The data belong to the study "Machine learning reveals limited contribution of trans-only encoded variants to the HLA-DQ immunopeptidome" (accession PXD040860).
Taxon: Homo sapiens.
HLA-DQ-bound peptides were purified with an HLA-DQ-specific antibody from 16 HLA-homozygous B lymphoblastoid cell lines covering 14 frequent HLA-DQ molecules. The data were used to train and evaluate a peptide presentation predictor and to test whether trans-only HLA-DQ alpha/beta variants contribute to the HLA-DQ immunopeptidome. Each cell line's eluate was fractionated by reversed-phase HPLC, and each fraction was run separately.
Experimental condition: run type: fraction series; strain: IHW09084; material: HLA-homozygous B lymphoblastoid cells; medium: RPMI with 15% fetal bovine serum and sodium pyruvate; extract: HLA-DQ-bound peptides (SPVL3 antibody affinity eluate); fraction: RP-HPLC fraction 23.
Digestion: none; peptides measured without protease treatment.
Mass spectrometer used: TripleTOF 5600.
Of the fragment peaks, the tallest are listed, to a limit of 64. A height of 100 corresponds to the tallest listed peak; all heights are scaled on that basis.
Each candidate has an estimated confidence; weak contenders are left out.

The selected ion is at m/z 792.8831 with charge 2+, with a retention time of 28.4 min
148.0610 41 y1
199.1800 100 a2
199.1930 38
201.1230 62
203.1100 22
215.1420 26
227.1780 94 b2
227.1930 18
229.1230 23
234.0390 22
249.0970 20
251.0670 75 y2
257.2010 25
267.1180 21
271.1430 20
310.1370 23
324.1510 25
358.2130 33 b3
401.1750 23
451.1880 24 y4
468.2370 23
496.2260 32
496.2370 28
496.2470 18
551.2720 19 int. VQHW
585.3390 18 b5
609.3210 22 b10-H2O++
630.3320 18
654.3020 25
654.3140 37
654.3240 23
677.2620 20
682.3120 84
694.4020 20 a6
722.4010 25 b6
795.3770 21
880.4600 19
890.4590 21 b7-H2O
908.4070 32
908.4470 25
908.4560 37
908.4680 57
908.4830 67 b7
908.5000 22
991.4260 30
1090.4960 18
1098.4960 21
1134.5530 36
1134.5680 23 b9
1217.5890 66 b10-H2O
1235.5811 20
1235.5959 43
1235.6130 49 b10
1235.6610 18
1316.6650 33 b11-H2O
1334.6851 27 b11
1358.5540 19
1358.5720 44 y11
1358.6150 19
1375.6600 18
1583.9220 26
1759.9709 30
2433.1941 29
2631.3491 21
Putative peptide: LIMVQHWPETVCE - confident, 99%
PTMs: none; Elemental formula: C71H109N17O20S2; Monoisotopic mass: 1583.7476 Da; Precursor error: +2.5 ppm; Bonds covered: 9 of 12; Organism: Homo sapiens; Neutral mass: 1583.752 Da; Residues the ladder does not order: V4-Q5, P8-E9